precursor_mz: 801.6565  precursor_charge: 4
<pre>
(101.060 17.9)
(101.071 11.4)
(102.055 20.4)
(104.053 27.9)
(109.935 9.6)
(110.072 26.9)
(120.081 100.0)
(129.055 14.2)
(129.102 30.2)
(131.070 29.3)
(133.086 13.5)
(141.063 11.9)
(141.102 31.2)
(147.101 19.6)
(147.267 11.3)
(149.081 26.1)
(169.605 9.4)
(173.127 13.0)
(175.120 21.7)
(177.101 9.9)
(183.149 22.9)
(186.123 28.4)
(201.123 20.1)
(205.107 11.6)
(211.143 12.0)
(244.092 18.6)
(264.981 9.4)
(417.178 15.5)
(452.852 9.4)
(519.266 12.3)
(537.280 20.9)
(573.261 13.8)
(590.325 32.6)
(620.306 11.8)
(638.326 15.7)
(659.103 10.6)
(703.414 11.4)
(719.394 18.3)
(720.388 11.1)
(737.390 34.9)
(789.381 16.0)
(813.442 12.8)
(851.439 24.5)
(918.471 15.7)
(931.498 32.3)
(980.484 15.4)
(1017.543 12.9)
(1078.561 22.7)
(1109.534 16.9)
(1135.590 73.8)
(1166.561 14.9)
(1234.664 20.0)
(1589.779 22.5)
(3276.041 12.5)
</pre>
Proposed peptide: HQGTITVNEEGTQATTVTTVGFMPLSTQVR
Probability correct: 90%
Modifications: none; Error: +1.3 ppm; Explained intensity: 61%; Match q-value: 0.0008; Protein match: Heparin cofactor 2 (SERPIND1, P05546); Location: 439-468; Species: Homo sapiens; Measured neutral mass: 3202.597 Da
Annotation:
101.071,imm(Q)
102.055,imm(E)
104.053,imm(M)
110.072,imm(H)
120.081,imm(F)
173.127,int(TV-CO)
175.120,y1
183.149,int(PL-CO)
201.123,int(TV)
211.143,int(PL)
244.092,int(NE)
519.266,b5-H2O
537.280,b5
590.325,y5
620.306,b6-H2O
638.326,b6
703.414,y6
719.394,b7-H2O
737.390,b7
851.439,b8
931.498,y8
980.484,b9
1078.561,y9
1109.534,b10
1135.590,y10
1166.561,b11
1234.664,y11

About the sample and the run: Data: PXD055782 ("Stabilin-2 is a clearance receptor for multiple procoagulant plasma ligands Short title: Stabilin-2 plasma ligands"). Organism of origin: Homo sapiens. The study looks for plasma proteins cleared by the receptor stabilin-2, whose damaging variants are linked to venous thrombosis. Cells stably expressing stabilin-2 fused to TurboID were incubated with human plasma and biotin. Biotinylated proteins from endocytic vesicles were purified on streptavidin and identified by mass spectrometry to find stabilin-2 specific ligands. Streptavidin bead pull-down of biotinylated proteins, on-bead DTT reduction, chloroacetamide alkylation, trypsin digestion, C18 desalting; nano-LC on 50 cm PepMap C18, 180 min gradient, Q Exactive HF data-dependent MS/MS. Conditions of this sample: material: cultured cells incubated with human plasma; treatment: human plasma and biotin (TurboID proximity labeling); extract: streptavidin pull-down of biotinylated proteins. The sample was digested using trypsin. Fragmentation type: HCD.